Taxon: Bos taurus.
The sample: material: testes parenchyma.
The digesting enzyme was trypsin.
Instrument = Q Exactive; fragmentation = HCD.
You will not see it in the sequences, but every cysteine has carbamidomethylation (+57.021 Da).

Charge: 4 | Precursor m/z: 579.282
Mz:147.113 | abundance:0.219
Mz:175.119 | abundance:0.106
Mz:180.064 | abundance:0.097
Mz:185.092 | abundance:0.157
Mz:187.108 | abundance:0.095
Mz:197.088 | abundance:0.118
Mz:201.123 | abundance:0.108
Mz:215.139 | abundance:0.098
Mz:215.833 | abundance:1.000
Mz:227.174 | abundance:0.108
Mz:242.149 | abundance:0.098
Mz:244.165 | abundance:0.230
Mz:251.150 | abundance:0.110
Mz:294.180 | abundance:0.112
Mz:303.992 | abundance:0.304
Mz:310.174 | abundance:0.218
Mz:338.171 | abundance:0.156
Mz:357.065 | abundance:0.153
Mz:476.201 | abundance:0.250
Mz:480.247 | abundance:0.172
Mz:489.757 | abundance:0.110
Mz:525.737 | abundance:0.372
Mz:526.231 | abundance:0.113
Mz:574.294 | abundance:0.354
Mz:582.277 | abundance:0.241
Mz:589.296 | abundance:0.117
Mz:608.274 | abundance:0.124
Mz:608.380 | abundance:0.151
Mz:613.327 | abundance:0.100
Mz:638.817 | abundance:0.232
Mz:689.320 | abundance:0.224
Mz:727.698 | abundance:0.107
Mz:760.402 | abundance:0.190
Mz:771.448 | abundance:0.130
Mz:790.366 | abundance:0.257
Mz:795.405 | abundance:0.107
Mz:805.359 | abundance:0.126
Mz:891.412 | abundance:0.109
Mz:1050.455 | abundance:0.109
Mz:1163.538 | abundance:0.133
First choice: FHDHLGEDVLLFTTDGVNER - 0.90
Modified residues: none
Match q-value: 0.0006
Observed mass: 2313.099 Da
Order not shown by the fragments: F1-D8, G16-E19
Ions assigned:
175.119  y1
476.201  b8++
525.737  b9++
574.294  y5
582.277  b10++
638.817  b11++
689.320  y6
790.366  y7
891.412  y8
1050.455  b9
1163.538  b10